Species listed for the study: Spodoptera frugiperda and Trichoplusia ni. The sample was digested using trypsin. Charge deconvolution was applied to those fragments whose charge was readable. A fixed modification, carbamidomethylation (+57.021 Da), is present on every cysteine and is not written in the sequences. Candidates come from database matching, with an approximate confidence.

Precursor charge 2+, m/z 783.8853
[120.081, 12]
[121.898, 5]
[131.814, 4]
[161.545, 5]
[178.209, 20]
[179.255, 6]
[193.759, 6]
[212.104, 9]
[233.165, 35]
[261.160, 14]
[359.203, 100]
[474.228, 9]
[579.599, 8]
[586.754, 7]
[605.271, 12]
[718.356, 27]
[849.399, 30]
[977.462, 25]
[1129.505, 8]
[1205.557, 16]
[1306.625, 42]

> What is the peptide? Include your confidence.
LFTDLQMLMDPSR
Confidence: 0.99

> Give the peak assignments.
359.20 [y3]; 1306.63 [y11]; 233.17 [a2]; 849.40 [y7]; 718.36 [y6]; 977.46 [y8]; 1205.56 [y10]; 261.16 [b2]; 120.08 [immonium F]; 605.27 [y5]; 474.23 [y4]

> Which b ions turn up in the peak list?
b2.

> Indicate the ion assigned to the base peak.
m/z 359.203: y3, the last 3 residues (PSR), charge 1+.

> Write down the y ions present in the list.
y3, y4, y5, y6, y7, y8, y10 and y11.

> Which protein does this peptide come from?
Rap guanine nucleotide exchange factor 2 (LOC113504713, A0A7E5WQJ6, Trichoplusia ni), residues 816 to 828.